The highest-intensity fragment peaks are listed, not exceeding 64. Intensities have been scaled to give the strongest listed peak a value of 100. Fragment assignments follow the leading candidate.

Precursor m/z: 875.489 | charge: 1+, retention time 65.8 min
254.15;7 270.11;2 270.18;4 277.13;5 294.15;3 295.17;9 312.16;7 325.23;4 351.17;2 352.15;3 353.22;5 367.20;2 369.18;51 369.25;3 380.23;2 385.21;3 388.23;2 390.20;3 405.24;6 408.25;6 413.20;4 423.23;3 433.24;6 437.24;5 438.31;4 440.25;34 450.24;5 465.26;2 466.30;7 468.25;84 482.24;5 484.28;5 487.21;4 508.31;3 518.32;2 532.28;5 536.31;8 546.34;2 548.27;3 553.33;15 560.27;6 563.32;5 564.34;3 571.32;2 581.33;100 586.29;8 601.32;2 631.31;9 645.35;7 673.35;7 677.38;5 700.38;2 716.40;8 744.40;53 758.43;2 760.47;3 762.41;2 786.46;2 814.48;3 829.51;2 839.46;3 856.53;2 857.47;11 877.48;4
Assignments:
295.17	y2 +YI
408.25	y3 +L
564.34	y5 +GV
760.47	y7 +PV
312.16	b3 +DPV
369.18	b4 +G
468.25	b5 +V
581.33	b6 +L
744.40	b7 +Y
351.17	b4-H2O
450.24	b5-H2O
563.32	b6-H2O
440.25	a5
553.33	a6
716.40	a7
857.47	precursor-H2O
254.15	internal PVG
270.18	internal GVL
353.22	internal PVGV
369.25	internal VGVL
433.24	internal GVLY
466.30	internal PVGVL
Peptide: DPVGVLYI (confident, 99%)
Modified residues: none | Elemental formula: C42H66N8O12 | Theoretical neutral mass: 874.4800 Da | Intensity explained: 73% | Bond coverage: 6 of 7 | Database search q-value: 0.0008 | Neutral mass: 874.482 Da

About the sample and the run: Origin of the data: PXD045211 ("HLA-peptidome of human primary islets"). Species sampled: Homo sapiens. Islets lysed by bead beating in IGEPAL buffer; HLA-I complexes immunoprecipitated with W6/32 beads, peptides acid-eluted, 5 kDa filtered, C18 cleaned; nanoElute Aurora C18 60 min gradient on timsTOF SCP, DDA-PASEF. Which protease was used? None; the peptides were measured undigested. Spectra from timsTOF SCP.